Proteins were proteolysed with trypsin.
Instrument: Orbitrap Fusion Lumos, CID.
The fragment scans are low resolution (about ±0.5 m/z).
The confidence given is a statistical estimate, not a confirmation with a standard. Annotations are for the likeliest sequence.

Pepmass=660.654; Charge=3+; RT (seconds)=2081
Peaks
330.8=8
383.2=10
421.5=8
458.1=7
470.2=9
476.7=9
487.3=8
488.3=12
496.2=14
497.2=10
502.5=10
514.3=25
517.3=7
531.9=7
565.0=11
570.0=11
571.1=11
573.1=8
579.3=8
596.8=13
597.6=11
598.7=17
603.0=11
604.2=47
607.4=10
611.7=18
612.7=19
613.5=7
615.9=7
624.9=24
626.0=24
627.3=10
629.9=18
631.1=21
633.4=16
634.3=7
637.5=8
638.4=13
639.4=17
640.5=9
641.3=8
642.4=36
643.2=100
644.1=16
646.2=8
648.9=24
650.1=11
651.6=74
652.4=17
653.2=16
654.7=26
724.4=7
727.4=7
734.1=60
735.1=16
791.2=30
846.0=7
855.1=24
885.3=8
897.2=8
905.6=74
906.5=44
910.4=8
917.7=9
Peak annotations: y12++ 734.1; y14++ 855.1; y15++ 905.6; y15+++ 604.2; b5 514.3; b7 727.4; b9++ 470.2; b12++ 651.6; b16++ 917.7; y4-H2O 458.1; y14-H2O++ 846.0; b4-H2O 383.2; b5-H2O 496.2
Likeliest peptide: AVTELGRPDAEYW(+15.99)NSQK
Assignment confidence: tentative